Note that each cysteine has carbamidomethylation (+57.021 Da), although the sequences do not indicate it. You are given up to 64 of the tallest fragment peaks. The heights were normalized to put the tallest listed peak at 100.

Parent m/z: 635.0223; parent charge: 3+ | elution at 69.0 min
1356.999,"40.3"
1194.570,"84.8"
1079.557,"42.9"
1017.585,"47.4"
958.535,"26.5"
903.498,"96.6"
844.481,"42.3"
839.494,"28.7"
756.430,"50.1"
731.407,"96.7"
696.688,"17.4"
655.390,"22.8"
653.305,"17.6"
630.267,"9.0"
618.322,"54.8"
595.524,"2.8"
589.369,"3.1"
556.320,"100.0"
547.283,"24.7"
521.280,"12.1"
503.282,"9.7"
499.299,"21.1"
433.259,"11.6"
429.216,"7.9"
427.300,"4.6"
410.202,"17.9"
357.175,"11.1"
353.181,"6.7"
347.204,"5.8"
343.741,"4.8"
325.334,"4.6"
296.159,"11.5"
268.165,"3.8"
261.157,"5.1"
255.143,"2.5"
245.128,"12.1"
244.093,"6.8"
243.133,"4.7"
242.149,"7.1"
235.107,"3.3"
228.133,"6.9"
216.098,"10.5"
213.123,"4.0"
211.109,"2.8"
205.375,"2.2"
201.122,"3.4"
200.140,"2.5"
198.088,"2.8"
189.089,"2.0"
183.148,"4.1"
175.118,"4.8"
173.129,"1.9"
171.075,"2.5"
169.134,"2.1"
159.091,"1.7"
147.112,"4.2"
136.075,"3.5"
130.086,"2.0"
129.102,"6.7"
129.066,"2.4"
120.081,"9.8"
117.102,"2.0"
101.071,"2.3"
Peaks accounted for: 120.081 = Imm-F, 175.118 = y1, 198.088 = b2-18, 216.098 = b2, 228.133 = internal GVA, 255.143 = y2-17, 268.165 = internal VAP, 499.299 = y5, 556.320 = y6, 655.390 = y7, 756.430 = y8, 844.481 = y16^2, 903.498 = y9
Peptide call: TNPFLADKLFTVGGVAPR
Est. probability: 0.90
Calculated mass: 1902.0363 Da; Explained intensity: 35%; From protein: C2 domain-containing protein (CHLRE_12g559450v5, A0A2K3D5L8); Organism: Chlamydomonas reinhardtii; Order not shown by the fragments: T1-N2, P3-L9, G14-P17

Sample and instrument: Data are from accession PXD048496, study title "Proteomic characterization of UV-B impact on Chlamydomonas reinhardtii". The specimen is from Chlamydomonas reinhardtii. Sample conditions: material: cells, membrane-enriched pellet; treatment: control (UV-B blocked); time: 16 h; medium: High Salt Medium. Protein cleavage by trypsin. MS used: Q Exactive HF.